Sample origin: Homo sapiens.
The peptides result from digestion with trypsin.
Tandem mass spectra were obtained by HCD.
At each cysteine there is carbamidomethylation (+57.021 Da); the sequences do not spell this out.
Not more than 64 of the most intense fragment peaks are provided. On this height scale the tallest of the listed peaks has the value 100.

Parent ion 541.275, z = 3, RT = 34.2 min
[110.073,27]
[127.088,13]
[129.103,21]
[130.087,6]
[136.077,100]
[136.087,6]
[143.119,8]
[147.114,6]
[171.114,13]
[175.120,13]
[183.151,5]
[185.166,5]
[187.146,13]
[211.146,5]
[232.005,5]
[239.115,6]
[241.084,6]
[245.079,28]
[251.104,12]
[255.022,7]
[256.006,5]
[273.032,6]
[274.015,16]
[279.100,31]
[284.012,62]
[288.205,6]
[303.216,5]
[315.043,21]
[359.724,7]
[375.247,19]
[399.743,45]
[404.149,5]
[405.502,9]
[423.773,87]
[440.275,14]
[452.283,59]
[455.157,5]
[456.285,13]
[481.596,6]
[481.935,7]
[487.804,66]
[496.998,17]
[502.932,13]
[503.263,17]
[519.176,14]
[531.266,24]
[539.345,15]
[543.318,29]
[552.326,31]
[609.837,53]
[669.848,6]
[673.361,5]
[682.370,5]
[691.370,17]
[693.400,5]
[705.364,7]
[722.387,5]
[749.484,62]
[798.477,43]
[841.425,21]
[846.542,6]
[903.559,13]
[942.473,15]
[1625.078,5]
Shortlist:
  [Gln->pyro-Glu]-QEYDEAGPPIVHRK, confident, 99%
Calculated mass: 1620.7896 Da
Protein match: Beta-actin-like protein 2 (ACTBL2, Q562R1)
Identified fragments:
| m/z | ion |
|---|---|
| 110.073 | imm. H |
| 129.103 | y1-18 |
| 130.087 | y1-17 |
| 136.077 | imm. Y |
| 147.114 | y1 |
| 183.151 | int. PI-28 |
| 211.146 | int. PI |
| 241.084 | b2 |
| 245.079 | int. DE |
| 251.104 | int. YD-28 |
| 279.100 | int. YD |
| 303.216 | y2 |
| 375.247 | y6^2+ |
| 404.149 | b3 |
| 423.773 | y7^2+ |
| 440.275 | y3 |
| 452.283 | y8^2+ |
| 487.804 | y9^2+ |
| 519.176 | b4 |
| 539.345 | y4 |
| 543.318 | y10-18^2+ |
| 552.326 | y10^2+ |
| 609.837 | y11^2+ |
| 682.370 | y12-18^2+ |
| 691.370 | y12^2+ |
| 749.484 | y6 |
| 846.542 | y7 |
| 903.559 | y8 |